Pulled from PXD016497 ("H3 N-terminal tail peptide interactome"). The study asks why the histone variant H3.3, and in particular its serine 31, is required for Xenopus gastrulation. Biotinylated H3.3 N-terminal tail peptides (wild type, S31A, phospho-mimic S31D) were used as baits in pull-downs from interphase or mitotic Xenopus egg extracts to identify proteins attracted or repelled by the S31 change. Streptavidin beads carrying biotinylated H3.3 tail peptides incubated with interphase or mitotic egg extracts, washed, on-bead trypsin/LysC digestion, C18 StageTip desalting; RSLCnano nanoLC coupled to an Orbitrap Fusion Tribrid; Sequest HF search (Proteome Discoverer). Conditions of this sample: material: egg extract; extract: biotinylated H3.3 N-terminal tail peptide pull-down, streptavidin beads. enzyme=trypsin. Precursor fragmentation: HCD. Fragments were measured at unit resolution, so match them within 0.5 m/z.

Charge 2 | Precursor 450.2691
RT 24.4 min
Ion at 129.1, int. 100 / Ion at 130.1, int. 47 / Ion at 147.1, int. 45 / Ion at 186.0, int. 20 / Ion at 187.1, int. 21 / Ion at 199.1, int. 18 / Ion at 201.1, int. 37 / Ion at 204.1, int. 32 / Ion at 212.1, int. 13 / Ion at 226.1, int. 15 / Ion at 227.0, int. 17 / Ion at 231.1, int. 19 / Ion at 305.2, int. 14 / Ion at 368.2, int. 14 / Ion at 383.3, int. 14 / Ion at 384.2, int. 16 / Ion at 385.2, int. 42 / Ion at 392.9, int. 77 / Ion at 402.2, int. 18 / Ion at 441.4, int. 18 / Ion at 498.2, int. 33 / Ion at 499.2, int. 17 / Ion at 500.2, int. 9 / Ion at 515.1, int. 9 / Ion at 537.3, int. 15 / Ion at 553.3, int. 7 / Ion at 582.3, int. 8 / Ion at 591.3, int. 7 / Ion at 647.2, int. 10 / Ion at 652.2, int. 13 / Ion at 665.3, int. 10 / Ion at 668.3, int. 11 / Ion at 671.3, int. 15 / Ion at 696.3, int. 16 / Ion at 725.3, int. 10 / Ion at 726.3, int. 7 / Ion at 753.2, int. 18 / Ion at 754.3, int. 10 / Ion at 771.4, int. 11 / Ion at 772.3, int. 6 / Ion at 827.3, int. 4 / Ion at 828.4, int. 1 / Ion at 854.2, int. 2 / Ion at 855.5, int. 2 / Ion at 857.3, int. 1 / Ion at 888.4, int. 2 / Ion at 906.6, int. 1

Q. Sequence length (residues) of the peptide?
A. 8 residues.

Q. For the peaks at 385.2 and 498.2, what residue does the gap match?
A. The observed gap, 113.0, agrees with the residue mass of leucine or isoleucine (L/I), 113.1.

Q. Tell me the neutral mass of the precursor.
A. That works out to 898.524 Da: (m/z − 1.00728) × 2.

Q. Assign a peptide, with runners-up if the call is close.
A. {"DIRIPTGK": 0.99}

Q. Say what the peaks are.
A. y(1)+ at 147.1, y(2)+ at 204.1, y(3)+ at 305.2, y(4)+ at 402.2, y(5)+ at 515.1, y(6)+ at 671.3, y(7)++ at 392.9, b(3)+ at 385.2, b(4)+ at 498.2, b(6)+ at 696.3, b(7)+ at 753.2, y(1)-H2O+ at 129.1, y(2)-H2O+ at 186.0, y(2)-NH3+ at 187.1, b(3)-NH3+ at 368.2, a(2)+ at 201.1, prec-H2O++ at 441.4, b(7)+ isotope at 754.3

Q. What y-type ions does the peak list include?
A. y1, y2, y3, y4, y5, y6 and y7.

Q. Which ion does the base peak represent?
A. The signal at m/z 129.1 corresponds to y(1)-H2O+, namely the last residue (K), charge 1+ after loss of water.

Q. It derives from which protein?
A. Nucleolin (ncl, P20397), residues 350 to 357; it is shared, with other genes numbering 1.

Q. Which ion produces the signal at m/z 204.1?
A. The ion y(2)+ gives the peak at m/z 204.1; it corresponds to the last 2 residues (GK), charge 1+.